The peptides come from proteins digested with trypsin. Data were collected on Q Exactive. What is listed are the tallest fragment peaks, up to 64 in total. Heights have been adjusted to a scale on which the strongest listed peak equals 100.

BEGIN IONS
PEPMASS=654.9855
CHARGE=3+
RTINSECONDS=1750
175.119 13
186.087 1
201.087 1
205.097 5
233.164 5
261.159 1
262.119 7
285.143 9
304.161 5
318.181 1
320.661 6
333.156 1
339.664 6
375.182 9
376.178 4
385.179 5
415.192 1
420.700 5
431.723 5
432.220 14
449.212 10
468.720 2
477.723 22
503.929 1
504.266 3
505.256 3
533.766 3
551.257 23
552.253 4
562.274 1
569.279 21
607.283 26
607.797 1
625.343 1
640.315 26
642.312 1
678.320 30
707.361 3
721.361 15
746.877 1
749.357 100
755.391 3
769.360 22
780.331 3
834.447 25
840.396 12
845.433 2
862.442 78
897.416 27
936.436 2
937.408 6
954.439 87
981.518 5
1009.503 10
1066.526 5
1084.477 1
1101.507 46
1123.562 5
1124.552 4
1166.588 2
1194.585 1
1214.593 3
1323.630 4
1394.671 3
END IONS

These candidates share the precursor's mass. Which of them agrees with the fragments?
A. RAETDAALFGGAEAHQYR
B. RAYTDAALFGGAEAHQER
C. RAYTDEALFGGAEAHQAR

B.

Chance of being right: 0.99
Ion assignments:
- 175.119: y1
- 186.087: internal GGA
- 201.087: internal AE
- 205.097: internal FG
- 233.164: internal LF-CO
- 261.159: internal LF
- 262.119: internal FGG
- 285.143: y4++
- 304.161: y2
- 318.181: internal LFG
- 320.661: y5++
- 333.156: internal FGGA
- 339.664: b6++
- 375.182: b7++
- 376.178: y6-H2O++
- 385.179: y6++
- 415.192: y3-NH3
- 420.700: y7++
- 431.723: b8++
- 432.220: y3
- 449.212: y8++
- 468.720: y9-H2O++
- 477.723: y9++
- 505.256: b9++
- 533.766: b10++
- 551.257: y10++
- 552.253: y4-NH3
- 562.274: b11++
- 569.279: y4
- 607.283: b5
- 607.797: y11++
- 640.315: y5
- 678.320: b6
- 721.361: a7
- 749.357: b7
- 769.360: y6
- 834.447: a8
- 840.396: y7
- 862.442: b8
- 897.416: y8
- 936.436: y9-H2O
- 937.408: y9-NH3
- 954.439: y9
- 981.518: a9
- 1009.503: b9
- 1066.526: b10
- 1084.477: y10-NH3
- 1101.507: y10
- 1123.562: b11
- 1166.588: a12
- 1194.585: b12
- 1214.593: y11
- 1323.630: b13
- 1394.671: b14